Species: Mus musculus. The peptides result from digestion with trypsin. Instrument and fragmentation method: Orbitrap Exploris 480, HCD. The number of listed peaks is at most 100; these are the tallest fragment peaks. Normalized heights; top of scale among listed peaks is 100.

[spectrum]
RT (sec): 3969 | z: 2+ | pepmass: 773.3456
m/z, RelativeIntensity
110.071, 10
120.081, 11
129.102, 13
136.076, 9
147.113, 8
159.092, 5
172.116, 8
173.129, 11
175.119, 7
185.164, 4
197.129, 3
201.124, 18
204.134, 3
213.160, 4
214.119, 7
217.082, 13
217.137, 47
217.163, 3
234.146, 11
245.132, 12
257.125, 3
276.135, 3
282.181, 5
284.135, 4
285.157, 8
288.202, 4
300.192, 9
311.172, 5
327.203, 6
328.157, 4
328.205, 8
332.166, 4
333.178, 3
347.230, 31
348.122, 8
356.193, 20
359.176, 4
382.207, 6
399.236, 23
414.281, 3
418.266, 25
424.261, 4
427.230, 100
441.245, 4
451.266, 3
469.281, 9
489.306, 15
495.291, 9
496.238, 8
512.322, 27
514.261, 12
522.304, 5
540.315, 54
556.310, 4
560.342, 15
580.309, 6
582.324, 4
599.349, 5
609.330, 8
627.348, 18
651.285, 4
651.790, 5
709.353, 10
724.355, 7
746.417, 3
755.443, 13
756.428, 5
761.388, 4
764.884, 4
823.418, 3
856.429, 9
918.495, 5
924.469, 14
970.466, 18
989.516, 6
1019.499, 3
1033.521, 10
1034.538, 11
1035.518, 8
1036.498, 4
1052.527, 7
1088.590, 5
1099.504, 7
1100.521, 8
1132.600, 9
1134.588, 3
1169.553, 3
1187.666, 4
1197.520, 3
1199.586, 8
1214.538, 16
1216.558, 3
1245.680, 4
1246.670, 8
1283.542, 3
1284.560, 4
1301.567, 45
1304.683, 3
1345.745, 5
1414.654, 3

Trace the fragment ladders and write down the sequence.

With a charge of 2+, the precursor at m/z 773.3456 amounts to 1544.677 Da as a neutral molecule.

y series, C-terminal end first, starting from the mass of water plus a proton (19.018):
y1 175.119: +156.101 = R
y2 288.202: +113.083 = L/I
y3 451.266: +163.064 = Y
y4 580.309: +129.043 = E
y5 709.353: +129.044 = E
y6 856.429: +147.076 = F
y7 970.466: +114.037 = N
y8 1099.504: +129.038 = E
y9 1214.538: +115.034 = perhaps D
y10 1301.567: +87.029 = S
y11 1414.654: +113.087 = L/I
From the last y ion up to MH+: 131.03 = M

b series (read from the N-terminus; start 1.007, a proton):
b2 245.132: +244.125 = a gap that fits F + P, or L/I + M (order open)
b3 332.166: +87.034 = S

Partial sequence: MLS{115.034}ENFEEYLR. L = Leu or Ile.

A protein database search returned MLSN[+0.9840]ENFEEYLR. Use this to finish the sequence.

- N[+0.9840]: calculated 115.027, observed 115.034
Whole peptide: calculated 1544.682 Da, measured 1544.677.

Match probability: 90%
Identified fragments:
a2	217.137
y10	1301.567
y7	970.466
y9	1214.538
b2	245.132
F immonium	120.081
y5	709.353
y6	856.429
Y immonium	136.076
y1	175.119
y8	1099.504
y4	580.309
y10 2+ M+1	651.790
y10 2+	651.285
y10-NH3	1284.560
y2	288.202
b3	332.166
y10-H2O	1283.542
y11	1414.654
y9-NH3	1197.520
y3	451.266